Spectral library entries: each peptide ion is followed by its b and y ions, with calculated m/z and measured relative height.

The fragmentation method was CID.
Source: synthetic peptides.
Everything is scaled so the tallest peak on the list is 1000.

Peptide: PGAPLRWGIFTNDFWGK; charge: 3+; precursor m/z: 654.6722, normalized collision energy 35
  [204.134] 10 y2
  [226.119] 60 b3
  [390.214] 40 y3
  [418.232] 30 b8++
  [474.774] 70 b9++
  [507.738] 60 y8++
  [537.282] 100 y4
  [548.309] 80 b10++
  [564.280] 20 y9++
  [592.357] 40 b6
  [598.832] 30 b11++
  [713.367] 110 b13++
  [763.881] 30 y12++
  [766.352] 90 y6
  [778.436] 30 b7
  [786.902] 30 b14++
  [820.423] 30 y13++
  [835.457] 40 b8
  [867.400] 130 y7
  [868.949] 1000 y14++
  [879.941] 40 b15++
  [904.468] 280 y15++
  [908.452] 10 b16++
  [932.978] 520 y16++
  [948.541] 100 b9
  [1014.468] 100 y8
  [1095.610] 20 b10

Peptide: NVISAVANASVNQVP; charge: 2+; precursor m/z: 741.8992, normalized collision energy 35
  [327.203] 133 b3
  [457.241] 133 y4
  [556.309] 67 y5
  [584.340] 733 b6
  [643.341] 133 y6
  [655.377] 400 b7
  [714.378] 666 y7
  [769.420] 200 b8
  [828.421] 200 y8
  [840.457] 666 b9
  [899.458] 467 y9
  [927.489] 200 b10
  [998.527] 133 y10
  [1026.558] 267 b11
  [1156.596] 133 y12
  [1268.659] 400 b13
  [1269.680] 200 y13
  [1367.728] 1000 b14
  [1368.748] 533 y14

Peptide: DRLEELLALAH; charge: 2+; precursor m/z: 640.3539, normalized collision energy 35
  [227.114] 110 y2
  [272.135] 10 b2
  [340.198] 60 y3
  [385.219] 10 b3
  [411.235] 80 y4
  [435.240] 30 b7++
  [470.759] 150 b8++
  [504.790] 50 y9++
  [514.262] 60 b4
  [524.319] 40 y5
  [527.301] 60 b9++
  [562.819] 30 b10++
  [582.840] 580 y10++
  [756.389] 70 b6
  [766.446] 40 y7
  [869.473] 160 b7
  [895.488] 20 y8
  [940.510] 370 b8
  [1008.572] 30 y9
  [1053.594] 430 b9
  [1124.631] 1000 b10